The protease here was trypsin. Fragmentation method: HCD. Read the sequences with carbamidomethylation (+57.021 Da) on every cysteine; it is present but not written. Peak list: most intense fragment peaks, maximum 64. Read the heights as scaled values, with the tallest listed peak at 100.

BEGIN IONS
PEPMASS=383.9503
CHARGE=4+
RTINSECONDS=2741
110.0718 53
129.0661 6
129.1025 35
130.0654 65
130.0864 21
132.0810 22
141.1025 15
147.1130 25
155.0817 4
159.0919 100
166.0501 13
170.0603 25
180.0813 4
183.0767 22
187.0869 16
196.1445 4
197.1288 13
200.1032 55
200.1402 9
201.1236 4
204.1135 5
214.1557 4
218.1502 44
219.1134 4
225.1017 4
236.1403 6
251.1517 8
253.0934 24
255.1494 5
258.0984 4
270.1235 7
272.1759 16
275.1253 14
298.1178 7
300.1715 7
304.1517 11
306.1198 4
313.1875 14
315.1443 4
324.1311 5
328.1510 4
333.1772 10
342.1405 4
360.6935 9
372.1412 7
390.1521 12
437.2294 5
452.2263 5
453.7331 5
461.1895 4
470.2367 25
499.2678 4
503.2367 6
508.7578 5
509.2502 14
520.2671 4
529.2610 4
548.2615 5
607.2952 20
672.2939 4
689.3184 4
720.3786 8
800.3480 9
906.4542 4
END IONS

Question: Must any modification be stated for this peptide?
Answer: No, none to report.

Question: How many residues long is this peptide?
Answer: The peptide has 12 residues.

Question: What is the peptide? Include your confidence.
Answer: {"AQLWQWLHHDAK": "confident, 99%"}

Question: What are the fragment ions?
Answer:
* 147.1130 = y1
* 218.1502 = y2
* 333.1772 = y3
* 470.2367 = y4
* 607.2952 = y5
* 304.1517 = y5 2+
* 720.3786 = y6
* 360.6935 = y6 2+
* 906.4542 = y7
* 453.7331 = y7 2+
* 200.1032 = b2
* 313.1875 = b3
* 499.2678 = b4
* 129.1025 = y1-H2O
* 130.0864 = y1-NH3
* 200.1402 = y2-H2O
* 201.1236 = y2-NH3
* 452.2263 = y4-H2O
* 508.7578 = y8-H2O 2+
* 509.2502 = y8-NH3 2+
* 183.0767 = b2-NH3
* 251.1517 = LH internal
* 253.0934 = HD internal
* 272.1759 = LW-CO internal
* 275.1253 = HH internal
* 300.1715 = LW internal
* 315.1443 = WQ internal
* 324.1311 = HDA internal
* 390.1521 = HHD internal
* 437.2294 = WLH internal
* 461.1895 = HHDA internal
* 503.2367 = LHHD internal
* 110.0718 = Imm-H
* 159.0919 = Imm-W

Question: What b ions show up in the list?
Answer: b2, b3 and b4.